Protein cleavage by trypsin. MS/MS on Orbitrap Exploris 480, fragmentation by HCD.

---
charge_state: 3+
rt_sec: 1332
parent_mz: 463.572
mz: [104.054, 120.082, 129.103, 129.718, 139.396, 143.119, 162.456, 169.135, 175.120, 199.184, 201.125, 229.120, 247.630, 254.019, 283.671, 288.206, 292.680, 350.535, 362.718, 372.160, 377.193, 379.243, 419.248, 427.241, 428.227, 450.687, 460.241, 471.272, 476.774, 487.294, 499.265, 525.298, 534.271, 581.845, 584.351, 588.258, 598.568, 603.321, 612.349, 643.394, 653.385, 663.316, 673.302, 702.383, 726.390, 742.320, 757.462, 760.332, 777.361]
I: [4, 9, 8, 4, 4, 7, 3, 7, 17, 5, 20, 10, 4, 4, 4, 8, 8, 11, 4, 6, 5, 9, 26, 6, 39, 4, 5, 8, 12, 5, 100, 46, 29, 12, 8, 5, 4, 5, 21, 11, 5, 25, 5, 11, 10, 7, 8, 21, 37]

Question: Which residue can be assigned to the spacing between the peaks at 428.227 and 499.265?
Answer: A gap of 71.038 fits alanine (A), residue mass 71.037.

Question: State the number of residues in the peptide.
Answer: 12 residues.

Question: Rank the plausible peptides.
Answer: GRVDAINEDMLR, probability 0.99

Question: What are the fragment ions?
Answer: 499.265 (b5), 428.227 (b4), 777.361 (y6), 534.271 (y4), 419.248 (y3), 663.316 (y5), 760.332 (y6-NH3), 612.349 (b6), 175.120 (y1), 726.390 (b7), 471.272 (a5), 584.351 (a6), 288.206 (y2), 104.054 (M immonium)

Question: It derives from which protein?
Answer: Uncharacterized protein (C3Y92_20275, A0A4P6HTT8, Solidesulfovibrio carbinolicus), residues 282 to 293.